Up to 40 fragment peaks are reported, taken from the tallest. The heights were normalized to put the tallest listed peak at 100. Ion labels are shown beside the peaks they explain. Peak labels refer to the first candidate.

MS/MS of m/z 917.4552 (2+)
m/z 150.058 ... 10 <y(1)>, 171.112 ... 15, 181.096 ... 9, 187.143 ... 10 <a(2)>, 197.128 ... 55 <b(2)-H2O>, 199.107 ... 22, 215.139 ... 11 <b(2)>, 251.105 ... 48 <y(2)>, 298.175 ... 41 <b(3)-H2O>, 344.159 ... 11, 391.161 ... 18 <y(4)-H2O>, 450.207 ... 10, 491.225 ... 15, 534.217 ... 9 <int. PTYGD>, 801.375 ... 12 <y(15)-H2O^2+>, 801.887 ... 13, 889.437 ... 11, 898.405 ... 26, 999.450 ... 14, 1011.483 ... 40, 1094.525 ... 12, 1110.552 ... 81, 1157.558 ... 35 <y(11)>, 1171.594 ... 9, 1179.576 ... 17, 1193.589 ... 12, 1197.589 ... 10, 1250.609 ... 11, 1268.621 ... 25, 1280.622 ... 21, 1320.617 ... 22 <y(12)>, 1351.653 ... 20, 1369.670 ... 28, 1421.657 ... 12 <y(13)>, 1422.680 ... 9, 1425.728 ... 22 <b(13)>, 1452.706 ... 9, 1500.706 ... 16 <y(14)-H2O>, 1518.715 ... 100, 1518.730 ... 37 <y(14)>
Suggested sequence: LTTPTYGDLNHLVSATM, 0.99
Theoretical neutral mass: 1832.8978 Da; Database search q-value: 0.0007; Order taken from the database: L1-T2, G7-V13, S14-A15

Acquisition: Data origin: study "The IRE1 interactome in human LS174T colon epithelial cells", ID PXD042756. Source species: Homo sapiens. Recorded for this sample: strain: LS174T; material: colon epithelial cell line. The peptides result from digestion with trypsin. The spectra were recorded on Q Exactive. Fragment m/z values are singly charged equivalents where a charge could be assigned, and as recorded otherwise.